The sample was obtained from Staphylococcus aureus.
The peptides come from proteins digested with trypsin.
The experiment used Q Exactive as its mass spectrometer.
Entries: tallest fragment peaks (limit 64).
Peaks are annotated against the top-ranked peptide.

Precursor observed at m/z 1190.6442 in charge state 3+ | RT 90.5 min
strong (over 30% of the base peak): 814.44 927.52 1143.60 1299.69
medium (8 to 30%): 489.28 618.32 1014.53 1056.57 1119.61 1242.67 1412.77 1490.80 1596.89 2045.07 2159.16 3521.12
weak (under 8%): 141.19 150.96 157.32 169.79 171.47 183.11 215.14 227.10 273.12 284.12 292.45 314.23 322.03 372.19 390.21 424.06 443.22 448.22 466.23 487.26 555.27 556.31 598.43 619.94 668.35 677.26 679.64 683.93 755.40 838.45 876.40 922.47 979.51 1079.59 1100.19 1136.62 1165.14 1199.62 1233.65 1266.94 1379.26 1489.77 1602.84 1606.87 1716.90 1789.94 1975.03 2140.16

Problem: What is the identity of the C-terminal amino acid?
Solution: Arginine (R).

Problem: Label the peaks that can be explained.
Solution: 390.21 = y3 +NTR; 489.28 = y4 +V; 618.32 = y5 +E; 814.44 = y7 +PV; 927.52 = y8 +L; 1056.57 = y9 +E; 1143.60 = y10 +S; 1242.67 = y11 +V; 1299.69 = y12 +G; 1412.77 = y13 +L; 1596.89 = y15 +AL; 273.12 = b3 +GSQ; 372.19 = b4 +V; 443.22 = b5 +A; 556.31 = b6 +L; 1490.80 = b14; 1716.90 = b16 +PE; 2045.07 = b20; 1079.59 = b21 2+ +L; 922.47 = b18-NH3 2+; 1014.53 = b20-NH3 2+; 227.10 = int. PE; 284.12 = int. PEG; 555.27 = int. PEGSIA

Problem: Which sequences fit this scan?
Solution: GSQVALQQIVEHISPEGSIALLGVSELPVEVNTR, probability 99%

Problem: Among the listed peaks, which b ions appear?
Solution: b3, b4, b5, b6, b14, b16, b20 and b21.

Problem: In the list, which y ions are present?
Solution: y3, y4, y5, y7, y8, y9, y10, y11, y12, y13 and y15.